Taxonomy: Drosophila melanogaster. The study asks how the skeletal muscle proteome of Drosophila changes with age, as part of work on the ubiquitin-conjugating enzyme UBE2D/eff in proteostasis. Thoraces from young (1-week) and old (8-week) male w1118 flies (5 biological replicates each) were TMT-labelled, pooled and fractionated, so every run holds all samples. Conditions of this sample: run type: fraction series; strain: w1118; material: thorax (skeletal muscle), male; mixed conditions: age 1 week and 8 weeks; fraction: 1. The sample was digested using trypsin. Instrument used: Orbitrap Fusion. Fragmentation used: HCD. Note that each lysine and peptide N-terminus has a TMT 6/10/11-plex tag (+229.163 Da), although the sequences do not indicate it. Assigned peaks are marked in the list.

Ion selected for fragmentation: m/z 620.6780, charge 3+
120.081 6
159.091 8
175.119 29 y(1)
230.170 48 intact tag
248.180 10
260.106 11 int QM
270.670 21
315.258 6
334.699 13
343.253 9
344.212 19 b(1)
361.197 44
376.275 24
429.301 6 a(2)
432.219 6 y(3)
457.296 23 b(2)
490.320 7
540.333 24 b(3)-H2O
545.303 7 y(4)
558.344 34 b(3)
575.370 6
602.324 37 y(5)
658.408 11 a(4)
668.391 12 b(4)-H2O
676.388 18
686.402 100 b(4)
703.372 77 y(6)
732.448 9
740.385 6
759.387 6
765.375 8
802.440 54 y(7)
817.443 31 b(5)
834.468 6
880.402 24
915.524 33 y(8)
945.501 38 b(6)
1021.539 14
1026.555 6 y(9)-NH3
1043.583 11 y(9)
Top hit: NLTQMQLVTGLQER (0.99)
Mods: only the fixed ones
Theoretical neutral mass: 1859.0138 Da
Intensity explained: 71%
From protein: Conserved oligomeric Golgi complex subunit 5 (fws, Q9VJD3)
Position in protein: 179-192
Precursor neutral mass: 1859.012 Da
Order taken from the database: Q12-E13